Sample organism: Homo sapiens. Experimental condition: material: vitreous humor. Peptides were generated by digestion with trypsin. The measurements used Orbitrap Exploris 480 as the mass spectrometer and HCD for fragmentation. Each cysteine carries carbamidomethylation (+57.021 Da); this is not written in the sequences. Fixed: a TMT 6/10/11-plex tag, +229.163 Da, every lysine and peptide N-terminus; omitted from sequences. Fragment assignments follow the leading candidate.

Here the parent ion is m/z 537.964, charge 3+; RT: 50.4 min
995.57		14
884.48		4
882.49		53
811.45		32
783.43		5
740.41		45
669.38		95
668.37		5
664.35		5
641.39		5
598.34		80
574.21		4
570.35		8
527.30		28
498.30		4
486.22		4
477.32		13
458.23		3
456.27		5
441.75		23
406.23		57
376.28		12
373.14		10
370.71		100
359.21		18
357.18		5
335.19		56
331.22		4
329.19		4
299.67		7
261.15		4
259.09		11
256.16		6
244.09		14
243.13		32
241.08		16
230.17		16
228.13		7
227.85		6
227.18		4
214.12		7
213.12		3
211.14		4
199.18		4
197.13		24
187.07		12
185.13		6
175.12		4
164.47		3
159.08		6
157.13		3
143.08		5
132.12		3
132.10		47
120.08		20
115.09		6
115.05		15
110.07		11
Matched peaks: 132.10 = y(1); 261.15 = y(2); 359.21 = b(1); 456.27 = b(2); 527.30 = b(3); 598.34 = b(4); 669.38 = b(5); 740.41 = b(6); 811.45 = b(7); 882.49 = b(8); 995.57 = b(9); 243.13 = y(2)-18; 486.22 = y(5)-18; 331.22 = a(1); 570.35 = a(4); 641.39 = a(5); 115.05 = int. GG; 115.09 = int. AA-28; 143.08 = int. AA; 157.13 = int. AL-28; 159.08 = int. GE-28; 185.13 = int. AL; 187.07 = int. GE; 214.12 = int. AAA; 228.13 = int. LGG; 241.08 = int. EE-18; 244.09 = int. GGE; 256.16 = int. AAL; 259.09 = int. EE; 373.14 = int. GGEE; 230.17 = whole tag
Sequences that fit:
- EPAAAAAALLGGEEI	0.99
Modified residues: only the fixed ones; Chemical formula: C68[13C]4H119N16[15N]O24; Calculated monoisotopic mass: 1610.8718 Da; Residues whose order the peaks leave open: L10-E13